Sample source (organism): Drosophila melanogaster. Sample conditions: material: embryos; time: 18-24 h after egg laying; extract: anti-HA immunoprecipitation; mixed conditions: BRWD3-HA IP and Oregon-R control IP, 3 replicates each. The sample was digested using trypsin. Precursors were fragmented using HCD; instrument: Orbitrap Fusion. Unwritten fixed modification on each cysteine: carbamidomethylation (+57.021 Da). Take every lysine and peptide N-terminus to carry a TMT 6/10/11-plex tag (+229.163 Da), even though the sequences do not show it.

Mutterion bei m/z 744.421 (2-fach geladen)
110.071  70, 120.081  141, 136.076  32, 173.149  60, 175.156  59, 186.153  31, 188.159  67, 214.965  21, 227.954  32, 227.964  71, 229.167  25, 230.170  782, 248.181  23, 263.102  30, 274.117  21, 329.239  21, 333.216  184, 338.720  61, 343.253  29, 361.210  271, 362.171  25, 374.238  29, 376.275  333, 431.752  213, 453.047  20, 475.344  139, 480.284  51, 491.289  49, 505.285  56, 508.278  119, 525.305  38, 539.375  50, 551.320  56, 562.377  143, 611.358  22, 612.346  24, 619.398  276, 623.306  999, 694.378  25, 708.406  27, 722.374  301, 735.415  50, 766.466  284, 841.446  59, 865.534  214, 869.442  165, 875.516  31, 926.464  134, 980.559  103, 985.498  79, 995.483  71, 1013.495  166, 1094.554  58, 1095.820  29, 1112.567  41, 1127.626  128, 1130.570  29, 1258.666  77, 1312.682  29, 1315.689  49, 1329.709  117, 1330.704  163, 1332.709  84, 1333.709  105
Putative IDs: {"MFDVFGSVK": "99%"}
PTMs: only the fixed ones; Protein's organism: Drosophila melanogaster; Precursor neutral mass: 1486.827 Da
Peak annotations: 120.081 [imm(F)]; 230.170 [tag ion]; 263.102 [internal FD]; 333.216 [a1]; 361.210 [b1]; 362.171 [internal FDV]; 376.275 [y1]; 475.344 [y2]; 480.284 [a2]; 508.278 [b2]; 562.377 [y3]; 619.398 [y4]; 623.306 [b3]; 694.378 [a4]; 722.374 [b4]; 735.415 [prec-H2O++]; 766.466 [y5]; 841.446 [a5]; 865.534 [y6]; 869.442 [b5]; 926.464 [b6]; 980.559 [y7]; 985.498 [a7]; 995.483 [b7-H2O]; 1013.495 [b7]; 1094.554 [b8-H2O]; 1112.567 [b8]; 1127.626 [y8]